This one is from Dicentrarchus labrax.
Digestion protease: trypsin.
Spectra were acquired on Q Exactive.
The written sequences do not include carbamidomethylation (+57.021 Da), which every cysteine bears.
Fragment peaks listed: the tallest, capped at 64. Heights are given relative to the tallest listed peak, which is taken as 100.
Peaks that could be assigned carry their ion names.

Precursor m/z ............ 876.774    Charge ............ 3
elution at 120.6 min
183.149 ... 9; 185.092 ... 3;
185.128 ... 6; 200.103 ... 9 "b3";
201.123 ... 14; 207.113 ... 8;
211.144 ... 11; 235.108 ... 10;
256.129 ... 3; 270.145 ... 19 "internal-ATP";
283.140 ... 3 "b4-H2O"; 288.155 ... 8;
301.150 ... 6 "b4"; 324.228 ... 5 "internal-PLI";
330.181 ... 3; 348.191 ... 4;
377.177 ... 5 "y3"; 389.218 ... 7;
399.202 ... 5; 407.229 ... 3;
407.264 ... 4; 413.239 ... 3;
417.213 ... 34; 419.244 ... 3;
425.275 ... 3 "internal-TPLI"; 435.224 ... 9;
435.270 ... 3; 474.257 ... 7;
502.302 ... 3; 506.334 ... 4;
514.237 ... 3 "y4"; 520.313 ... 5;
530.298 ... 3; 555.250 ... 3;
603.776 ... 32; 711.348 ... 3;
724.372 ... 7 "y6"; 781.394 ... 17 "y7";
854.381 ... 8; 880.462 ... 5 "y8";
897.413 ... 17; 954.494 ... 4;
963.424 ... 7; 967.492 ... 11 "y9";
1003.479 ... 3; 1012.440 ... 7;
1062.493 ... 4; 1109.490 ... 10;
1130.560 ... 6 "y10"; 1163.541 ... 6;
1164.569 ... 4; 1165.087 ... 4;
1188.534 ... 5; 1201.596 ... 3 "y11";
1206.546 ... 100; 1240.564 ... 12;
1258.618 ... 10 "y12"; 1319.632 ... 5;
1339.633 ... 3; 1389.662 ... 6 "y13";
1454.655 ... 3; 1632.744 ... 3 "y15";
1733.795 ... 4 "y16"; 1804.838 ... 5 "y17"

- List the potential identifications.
  * GAATPLITVATNEMGAYSVGPLHSDR 99%
Probable second peptide in the scan: SISFIPPDGEYELMR/2 at m/z 877.43, with b2 201.123, b3 288.155, y3 419.244, b4 435.224, y5 711.348, y7 897.413, y8 1012.440, y9 1109.490, y10 1206.546, y11 1319.632